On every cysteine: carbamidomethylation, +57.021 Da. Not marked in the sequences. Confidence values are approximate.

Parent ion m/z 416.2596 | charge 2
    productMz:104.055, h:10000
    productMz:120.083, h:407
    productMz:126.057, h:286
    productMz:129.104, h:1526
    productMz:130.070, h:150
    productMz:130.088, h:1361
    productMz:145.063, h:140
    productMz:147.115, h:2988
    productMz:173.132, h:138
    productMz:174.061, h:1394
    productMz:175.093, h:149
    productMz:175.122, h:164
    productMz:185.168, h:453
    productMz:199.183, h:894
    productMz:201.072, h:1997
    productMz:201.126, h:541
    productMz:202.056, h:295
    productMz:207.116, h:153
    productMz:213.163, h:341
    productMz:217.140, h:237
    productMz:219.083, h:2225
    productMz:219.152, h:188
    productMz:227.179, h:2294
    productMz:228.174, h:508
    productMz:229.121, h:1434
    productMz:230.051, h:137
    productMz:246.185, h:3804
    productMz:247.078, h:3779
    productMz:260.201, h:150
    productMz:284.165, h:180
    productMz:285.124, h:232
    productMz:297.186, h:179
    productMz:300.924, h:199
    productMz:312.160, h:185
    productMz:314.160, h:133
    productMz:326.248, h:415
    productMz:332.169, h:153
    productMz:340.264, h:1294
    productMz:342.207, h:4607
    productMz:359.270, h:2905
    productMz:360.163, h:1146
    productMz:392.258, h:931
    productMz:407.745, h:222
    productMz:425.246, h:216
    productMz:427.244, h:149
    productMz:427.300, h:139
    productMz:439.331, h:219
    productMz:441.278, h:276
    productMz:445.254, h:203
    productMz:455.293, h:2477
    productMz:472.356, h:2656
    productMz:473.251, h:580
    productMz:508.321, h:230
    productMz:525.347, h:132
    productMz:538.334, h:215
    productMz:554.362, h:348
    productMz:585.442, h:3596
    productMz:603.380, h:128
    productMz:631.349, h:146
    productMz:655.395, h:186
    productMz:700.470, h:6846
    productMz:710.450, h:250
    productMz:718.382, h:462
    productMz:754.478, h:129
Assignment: MDIIIVK
Confidence in the match: secure
PTMs: none | Elemental formula: C38H70N8O10S | Calculated mass: 830.4936 Da | Mass error: +13.3 ppm | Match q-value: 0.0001 | Organism: Carnobacterium divergens | Observed mass: 830.505 Da
Assignments: 104.055 = Imm-M, 700.470 = y(6), 342.207 = int(DII), 246.185 = y(2), 247.078 = b(2), 585.442 = y(5), 147.115 = y(1), 359.270 = y(3), 472.356 = y(4), 455.293 = int(DIII), 227.179 = int(II), 219.083 = a(2), 129.104 = y(1)-18, 229.121 = int(DI), 130.088 = y(1)-17, 340.264 = int(III), 360.163 = b(3), 199.183 = int(II-28), 473.251 = b(4), 201.126 = int(DI-28), 228.174 = y(2)-18, 185.168 = int(IV-28), 326.248 = int(IIV), 213.163 = int(IV), 407.745 = prec-17^2, 439.331 = int(IIIV), 445.254 = a(4), 332.169 = a(3)

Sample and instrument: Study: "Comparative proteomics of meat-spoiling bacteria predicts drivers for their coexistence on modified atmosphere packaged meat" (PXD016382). Sample details: material: bacterial cells; medium: meat simulation medium; time: exponential growth phase. Enzymatic digestion was performed using trypsin. Mass spectrometer Q Exactive HF-X, fragmentation HCD.